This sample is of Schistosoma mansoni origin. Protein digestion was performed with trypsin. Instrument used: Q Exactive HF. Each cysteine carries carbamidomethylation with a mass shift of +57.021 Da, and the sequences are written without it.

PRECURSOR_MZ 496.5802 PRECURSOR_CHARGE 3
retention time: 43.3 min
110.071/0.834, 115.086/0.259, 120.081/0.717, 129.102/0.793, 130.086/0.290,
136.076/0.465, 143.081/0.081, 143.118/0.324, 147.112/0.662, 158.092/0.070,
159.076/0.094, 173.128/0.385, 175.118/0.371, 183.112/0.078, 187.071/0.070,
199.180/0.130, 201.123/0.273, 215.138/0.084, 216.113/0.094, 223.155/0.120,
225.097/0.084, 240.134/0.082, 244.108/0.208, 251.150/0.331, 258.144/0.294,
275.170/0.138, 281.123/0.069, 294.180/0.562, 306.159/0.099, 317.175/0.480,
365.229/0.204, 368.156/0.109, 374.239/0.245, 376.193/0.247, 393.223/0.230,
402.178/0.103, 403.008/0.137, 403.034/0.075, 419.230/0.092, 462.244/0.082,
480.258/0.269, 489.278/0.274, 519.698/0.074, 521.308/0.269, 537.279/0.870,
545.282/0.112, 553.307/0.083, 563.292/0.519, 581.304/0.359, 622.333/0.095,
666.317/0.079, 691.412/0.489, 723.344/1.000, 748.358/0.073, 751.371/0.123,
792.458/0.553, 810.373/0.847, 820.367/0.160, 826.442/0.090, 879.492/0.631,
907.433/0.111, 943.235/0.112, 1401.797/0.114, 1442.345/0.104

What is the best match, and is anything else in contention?
AALHSTPSGEGWFK (prob. 99%)

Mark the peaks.
723.344 y6 | 537.279 y4 | 810.373 y7 | 110.071 H immonium | 129.102 y1-H2O | 120.081 F immonium | 147.112 y1 | 294.180 y2 | 563.292 b6-H2O | 581.304 b6 | 251.150 int LH | 130.086 y1-NH3 | 480.258 b5 | 115.086 a2 | 393.223 b4 | 244.108 int GW | 365.229 a4 | 223.155 int LH-CO | 907.433 y8 | 159.076 int GE-CO | 216.113 int GW-CO | 225.097 int HS | 553.307 a6 | 462.244 b5-H2O | 143.081 b2 | 666.317 y5 | 187.071 int GE

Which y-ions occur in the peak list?
y1, y2, y4, y5, y6, y7 and y8.

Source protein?
Putative vacuolar protein sorting 26, vps26 (A0A3Q0KV65), residues 381 to 394.

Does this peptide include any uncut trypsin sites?
None present.

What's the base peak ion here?
m/z 723.344 is assigned as y6, that is, the last 6 residues (GEGWFK), charge 1+.